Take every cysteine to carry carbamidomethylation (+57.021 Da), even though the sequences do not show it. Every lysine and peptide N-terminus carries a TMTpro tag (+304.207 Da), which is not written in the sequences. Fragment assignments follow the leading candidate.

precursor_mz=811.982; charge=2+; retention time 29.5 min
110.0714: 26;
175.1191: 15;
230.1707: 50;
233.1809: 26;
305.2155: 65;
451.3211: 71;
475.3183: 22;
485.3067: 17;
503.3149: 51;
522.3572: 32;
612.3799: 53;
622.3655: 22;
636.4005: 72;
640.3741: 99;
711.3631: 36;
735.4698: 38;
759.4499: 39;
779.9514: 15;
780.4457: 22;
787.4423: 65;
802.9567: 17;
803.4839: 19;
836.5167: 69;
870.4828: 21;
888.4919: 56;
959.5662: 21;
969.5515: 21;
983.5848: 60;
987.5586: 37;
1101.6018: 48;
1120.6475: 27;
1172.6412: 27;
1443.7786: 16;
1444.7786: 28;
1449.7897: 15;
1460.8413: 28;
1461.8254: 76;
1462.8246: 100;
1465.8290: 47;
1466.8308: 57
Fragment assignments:
451.3211: y1 +K
522.3572: y2 +A
636.4005: y3 +N
735.4698: y4 +V
836.5167: y5 +T
983.5848: y6 +F
1120.6475: y7 +H
503.3149: b2 +PT
640.3741: b3 +H
787.4423: b4 +F
888.4919: b5 +T
987.5586: b6 +V
1101.6018: b7 +N
1172.6412: b8 +A
485.3067: b2-18
622.3655: b3-18
870.4828: b5-18
969.5515: b6-18
475.3183: a2
612.3799: a3
759.4499: a4
959.5662: a6
110.0714: immonium H
305.2155: tag ion
Suggested sequence: PTHFTVNAK - 99%
PTMs: only the fixed ones
Elemental formula: C62[13C]14H121N15[15N]4O19
Matched intensity: 65%
Bond coverage: 7 of 8
Protein match: Filamin-A (FLNA, P21333)
Protein positions: 892-900
Protein's organism: Homo sapiens
Precursor neutral mass: 1621.949 Da
Order not fixed by the main ion series: P1-T2

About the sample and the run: Species: Homo sapiens. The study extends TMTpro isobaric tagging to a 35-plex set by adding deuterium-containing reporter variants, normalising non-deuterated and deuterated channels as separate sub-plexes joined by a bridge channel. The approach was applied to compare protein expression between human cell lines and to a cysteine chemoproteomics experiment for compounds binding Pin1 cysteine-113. The sample: material: cells. Proteolysis was carried out with trypsin. Dissociation method: HCD.